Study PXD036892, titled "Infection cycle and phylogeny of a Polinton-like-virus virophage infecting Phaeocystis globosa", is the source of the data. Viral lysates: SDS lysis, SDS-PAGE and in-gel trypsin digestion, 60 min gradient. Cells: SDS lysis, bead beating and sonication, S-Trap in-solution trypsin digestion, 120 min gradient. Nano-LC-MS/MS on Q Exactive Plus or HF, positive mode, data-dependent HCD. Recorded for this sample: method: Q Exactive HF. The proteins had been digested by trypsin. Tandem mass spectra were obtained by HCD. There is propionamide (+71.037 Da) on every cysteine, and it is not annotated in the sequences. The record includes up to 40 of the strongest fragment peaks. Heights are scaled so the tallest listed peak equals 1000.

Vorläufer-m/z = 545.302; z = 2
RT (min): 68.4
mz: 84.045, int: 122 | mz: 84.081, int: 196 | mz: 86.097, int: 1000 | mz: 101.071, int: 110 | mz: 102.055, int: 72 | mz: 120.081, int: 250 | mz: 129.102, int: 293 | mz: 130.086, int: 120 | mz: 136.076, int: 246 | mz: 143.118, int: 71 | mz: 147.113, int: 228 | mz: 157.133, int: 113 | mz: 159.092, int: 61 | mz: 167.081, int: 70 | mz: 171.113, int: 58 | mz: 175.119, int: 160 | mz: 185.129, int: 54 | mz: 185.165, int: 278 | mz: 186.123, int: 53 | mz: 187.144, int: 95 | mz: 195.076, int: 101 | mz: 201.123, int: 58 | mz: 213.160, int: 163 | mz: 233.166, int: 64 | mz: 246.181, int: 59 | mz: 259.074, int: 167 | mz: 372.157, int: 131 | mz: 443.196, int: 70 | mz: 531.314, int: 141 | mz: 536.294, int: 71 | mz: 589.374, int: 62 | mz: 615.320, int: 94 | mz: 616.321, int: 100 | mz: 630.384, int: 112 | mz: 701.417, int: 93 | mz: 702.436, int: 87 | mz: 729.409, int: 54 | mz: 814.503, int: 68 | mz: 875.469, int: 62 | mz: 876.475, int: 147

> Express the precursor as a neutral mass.
Neutral mass = 2 × (m/z − 1.00728) = 1088.589 Da.

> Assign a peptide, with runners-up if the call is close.
QM(ox)LAVGDLVK
Confidence: 99%

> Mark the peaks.
imm Q-NH3 (84.045), imm K-NH3 (84.081), imm L/I (86.097), a1 (101.071), y1-H2O (129.102), y1-NH3 (130.086), int(AV-CO) (143.118), y1 (147.113), int(LA-CO) (157.133), int(AV) (171.113), int(LA) (185.129), int(LV-CO) (185.165), int(LV) (213.160), y2 (246.181), b2-NH3 (259.074), b3-NH3 (372.157), b4-NH3 (443.196), y5 (531.314), prec-H2O 2+ (536.294), y6 (630.384), y7 (701.417), y8 (814.503)